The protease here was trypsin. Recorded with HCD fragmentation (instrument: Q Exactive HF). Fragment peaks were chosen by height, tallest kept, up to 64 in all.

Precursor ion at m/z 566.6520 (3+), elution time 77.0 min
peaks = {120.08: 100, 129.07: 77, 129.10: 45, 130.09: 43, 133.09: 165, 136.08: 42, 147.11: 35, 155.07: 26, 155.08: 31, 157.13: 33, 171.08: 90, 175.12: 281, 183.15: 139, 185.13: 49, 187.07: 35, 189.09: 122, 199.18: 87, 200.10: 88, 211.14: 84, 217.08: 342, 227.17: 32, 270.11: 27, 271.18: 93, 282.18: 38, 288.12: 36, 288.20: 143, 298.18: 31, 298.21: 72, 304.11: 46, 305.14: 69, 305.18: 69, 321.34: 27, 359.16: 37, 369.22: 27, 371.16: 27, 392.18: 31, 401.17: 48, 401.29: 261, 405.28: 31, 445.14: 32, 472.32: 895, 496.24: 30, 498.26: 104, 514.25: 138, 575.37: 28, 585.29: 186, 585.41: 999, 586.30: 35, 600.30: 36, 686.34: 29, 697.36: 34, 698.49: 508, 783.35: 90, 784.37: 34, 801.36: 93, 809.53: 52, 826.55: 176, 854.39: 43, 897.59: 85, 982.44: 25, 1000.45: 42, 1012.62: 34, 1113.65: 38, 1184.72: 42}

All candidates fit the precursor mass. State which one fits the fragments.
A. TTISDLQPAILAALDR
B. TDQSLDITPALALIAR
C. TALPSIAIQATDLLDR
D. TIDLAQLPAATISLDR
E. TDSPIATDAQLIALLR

TDSPIATDAQLIALLR, choice E.

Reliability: firm
Peaks accounted for: y5 (585.41), y4 (472.32), y6 (698.49), b2 (217.08), y1 (175.12), y3 (401.29), b6 (585.29), y7 (826.55), y2 (288.20), int. PI-28 (183.15), b5 (514.25), a2 (189.09), int. PIATD (498.26), y2-17 (271.18), b8 (801.36), b8-18 (783.35), int. AQ (200.10), int. LI-28 (199.18), y8 (897.59), int. PI (211.14), int. LIA (298.21), y7-17 (809.53), int. IA (185.13), b4 (401.17), b3 (304.11), b9-18 (854.39), b10 (1000.45), y11 (1184.72), y10 (1113.65), int. PIA (282.18), int. ATDA (359.16), int. ATD (288.12), int. DA (187.07), y9 (1012.62), int. IA-28 (157.13), int. LI (227.17), int. SPI (298.18), b5-18 (496.24), b7 (686.34), int. SPIA (369.22), int. ATD-18 (270.11), b10-18 (982.44)